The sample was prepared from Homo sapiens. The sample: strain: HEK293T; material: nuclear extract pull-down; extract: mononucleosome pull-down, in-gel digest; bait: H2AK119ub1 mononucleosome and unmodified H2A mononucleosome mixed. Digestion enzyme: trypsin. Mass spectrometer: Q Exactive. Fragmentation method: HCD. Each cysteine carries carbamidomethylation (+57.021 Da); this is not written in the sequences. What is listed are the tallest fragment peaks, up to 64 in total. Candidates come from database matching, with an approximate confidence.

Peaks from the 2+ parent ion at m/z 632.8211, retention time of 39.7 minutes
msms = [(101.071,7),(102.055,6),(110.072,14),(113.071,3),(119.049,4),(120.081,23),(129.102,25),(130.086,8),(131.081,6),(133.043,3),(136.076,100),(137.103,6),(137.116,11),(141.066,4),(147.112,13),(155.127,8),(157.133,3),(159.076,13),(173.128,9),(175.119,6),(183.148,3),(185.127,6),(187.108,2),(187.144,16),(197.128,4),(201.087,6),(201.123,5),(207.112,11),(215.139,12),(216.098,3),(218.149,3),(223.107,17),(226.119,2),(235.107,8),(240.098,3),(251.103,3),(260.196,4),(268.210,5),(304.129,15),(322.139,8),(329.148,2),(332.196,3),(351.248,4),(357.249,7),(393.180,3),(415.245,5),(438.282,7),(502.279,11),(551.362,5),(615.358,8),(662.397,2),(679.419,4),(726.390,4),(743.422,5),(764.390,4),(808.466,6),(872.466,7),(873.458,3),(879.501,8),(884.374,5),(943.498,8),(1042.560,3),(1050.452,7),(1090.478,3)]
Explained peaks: 101.071 = immonium Q, 102.055 = immonium E, 131.081 = a2, 136.076 = immonium Y, 137.116 = y1-H2O, 141.066 = b2-H2O, 155.127 = y1, 159.076 = b2, 268.210 = y2, 304.129 = b3-H2O, 322.139 = b3, 329.148 = int(AEQ), 351.248 = y3-CH4SO, 393.180 = b4, 415.245 = y3, 438.282 = y4-CH4SO, 502.279 = y4, 551.362 = y5-CH4SO, 615.358 = y5, 679.419 = y6-CH4SO, 726.390 = y6-NH3, 743.422 = y6, 808.466 = y7-CH4SO, 872.466 = y7, 879.501 = y8-CH4SO, 943.498 = y8, 1042.560 = y9-CH4SO
First choice: ASYAEQLSM(ox)LK(+8)
Reliability: 99%
Also possible: none found
Mods: oxidation on M9 and a heavy SILAC label on K11; Precursor error: +1.3 ppm; Share of listed intensity explained: 51%; Protein's organism: Homo sapiens; Residues whose order the peaks leave open: A1-S2